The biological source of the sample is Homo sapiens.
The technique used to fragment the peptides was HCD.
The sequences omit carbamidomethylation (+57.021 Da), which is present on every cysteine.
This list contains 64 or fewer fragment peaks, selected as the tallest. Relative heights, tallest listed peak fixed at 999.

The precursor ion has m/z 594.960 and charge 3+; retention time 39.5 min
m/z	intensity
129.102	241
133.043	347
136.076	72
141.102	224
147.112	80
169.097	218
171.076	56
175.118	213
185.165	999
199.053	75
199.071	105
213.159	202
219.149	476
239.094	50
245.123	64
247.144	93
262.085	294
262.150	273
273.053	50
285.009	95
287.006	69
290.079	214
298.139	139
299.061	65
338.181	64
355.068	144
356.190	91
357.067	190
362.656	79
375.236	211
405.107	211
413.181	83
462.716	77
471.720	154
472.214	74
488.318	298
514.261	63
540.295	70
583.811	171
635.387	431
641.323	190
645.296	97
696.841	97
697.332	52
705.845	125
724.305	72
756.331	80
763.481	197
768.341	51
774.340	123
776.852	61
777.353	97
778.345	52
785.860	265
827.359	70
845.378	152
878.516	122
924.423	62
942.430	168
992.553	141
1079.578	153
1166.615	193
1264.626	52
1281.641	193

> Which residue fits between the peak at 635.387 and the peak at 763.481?
Gap 128.094: lysine (K), residue mass 128.095.

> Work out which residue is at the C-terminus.
Arginine (R)

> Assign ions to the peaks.
185.165 = a2; 635.387 = y5; 133.043 = imm(C(cam)); 488.318 = y4; 262.085 = CE-CO internal; 262.150 = y2; 785.860 = y13^2; 290.079 = CE internal; 175.118 = y1; 375.236 = y3; 405.107 = CED internal; 213.159 = b2; 763.481 = y6; 1166.615 = y10; 1281.641 = y11; 641.323 = y11^2; 583.811 = y10^2; 1079.578 = y9; 992.553 = y8; 705.845 = y12^2; 878.516 = y7; 777.353 = y13-NH3^2; 696.841 = y12-H2O^2; 540.295 = y9^2; 245.123 = y2-NH3; 776.852 = y13-H2O^2; 1264.626 = y11-NH3; 697.332 = y12-NH3^2

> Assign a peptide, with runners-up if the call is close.
LVCEDSSNDKFLISR (almost certain, 99%)

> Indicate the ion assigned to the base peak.
m/z 185.165 corresponds to a2, i.e. the first 2 residues (LV), charge 1+, minus CO.